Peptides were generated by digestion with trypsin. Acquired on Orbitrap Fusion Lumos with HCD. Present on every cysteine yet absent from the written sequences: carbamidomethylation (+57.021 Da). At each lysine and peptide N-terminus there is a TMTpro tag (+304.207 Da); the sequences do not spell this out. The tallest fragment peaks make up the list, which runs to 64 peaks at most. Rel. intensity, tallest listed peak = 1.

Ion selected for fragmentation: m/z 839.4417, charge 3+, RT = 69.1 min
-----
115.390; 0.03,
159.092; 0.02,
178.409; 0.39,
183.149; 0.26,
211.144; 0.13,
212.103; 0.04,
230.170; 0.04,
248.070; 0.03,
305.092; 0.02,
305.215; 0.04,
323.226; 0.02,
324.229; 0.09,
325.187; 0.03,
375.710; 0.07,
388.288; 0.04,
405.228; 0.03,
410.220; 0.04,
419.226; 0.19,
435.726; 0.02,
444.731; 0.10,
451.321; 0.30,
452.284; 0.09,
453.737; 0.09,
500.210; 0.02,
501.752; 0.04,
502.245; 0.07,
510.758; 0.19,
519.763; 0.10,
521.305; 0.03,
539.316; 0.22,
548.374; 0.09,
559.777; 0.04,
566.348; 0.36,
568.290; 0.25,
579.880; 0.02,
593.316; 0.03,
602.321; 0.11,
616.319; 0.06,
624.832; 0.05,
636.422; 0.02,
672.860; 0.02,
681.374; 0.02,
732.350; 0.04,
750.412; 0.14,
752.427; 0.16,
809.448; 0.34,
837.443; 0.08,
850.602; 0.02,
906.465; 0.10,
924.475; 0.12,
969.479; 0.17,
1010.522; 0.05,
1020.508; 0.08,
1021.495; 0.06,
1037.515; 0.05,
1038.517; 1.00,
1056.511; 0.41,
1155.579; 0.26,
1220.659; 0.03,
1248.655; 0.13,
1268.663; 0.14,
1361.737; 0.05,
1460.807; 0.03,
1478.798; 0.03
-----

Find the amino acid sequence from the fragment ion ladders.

The precursor's neutral mass is 2515.303 Da, given m/z 839.4417 and charge 3+.

y series (read from the C-terminus; start 19.018, water plus a proton):
y1 451.321: +432.303 = K(+304.21)
y2 566.348: +115.027 = D
y3 752.427: +186.079 = W
y4 809.448: +57.021 = G
y5 969.479: +160.031 = C(+57.02)
y6 1056.511: +87.032 = S
y7 1155.579: +99.068 = V
y8 1268.663: +113.084 = L/I
y10 1478.798: +210.135 = a gap that could be L/I + P
MH+ exceeds the last y ion by 1037.51, corresponding to a gap, not read here

b ions, from the N-terminus, starting at a proton (1.007):
b1 452.284: +451.277 = F with the terminal +304.21
b2 539.316: +87.032 = S
b4 750.412: +211.096 = a gap that could be N + P
b5 837.443: +87.031 = S
b6 924.475: +87.032 = S
b7 1038.517: +114.042 = N
b9 1248.655: +210.138 = a gap that could be L/I + P
b10 1361.737: +113.082 = L/I
b11 1460.807: +99.070 = V

Combined: FS[211.096 Da]SSN[210.138 Da]LVSCGWDK. These steps give only the mass of each gap. L stands for leucine or isoleucine, which have the same mass.

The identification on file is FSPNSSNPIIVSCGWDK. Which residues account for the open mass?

211.096 = PN (calculated 211.096)
210.138 = PI (calculated 210.137)
The peptide's calculated mass is 2515.303 Da.

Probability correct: 99%
Assignments: 159.09: imm. W | 183.15: internal PI-CO | 211.14: internal PI | 212.10: internal PN | 248.07: internal SC | 305.09: internal SCG | 305.22: whole tag | 324.23: internal PII | 325.19: internal NPI | 405.23: y4(2+) | 451.32: y1 | 452.28: b1 | 500.21: internal PNSSN | 521.31: b2-H2O | 539.32: b2 | 566.35: y2 | 750.41: b4 | 752.43: y3 | 809.45: y4 | 837.44: b5 | 906.47: b6-H2O | 924.48: b6 | 969.48: y5 | 1010.52: a7 | 1020.51: b7-H2O | 1021.50: b7-NH3 | 1038.52: b7 | 1056.51: y6 | 1155.58: y7 | 1220.66: a9 | 1248.66: b9 | 1268.66: y8 | 1361.74: b10 | 1460.81: b11 | 1478.80: y10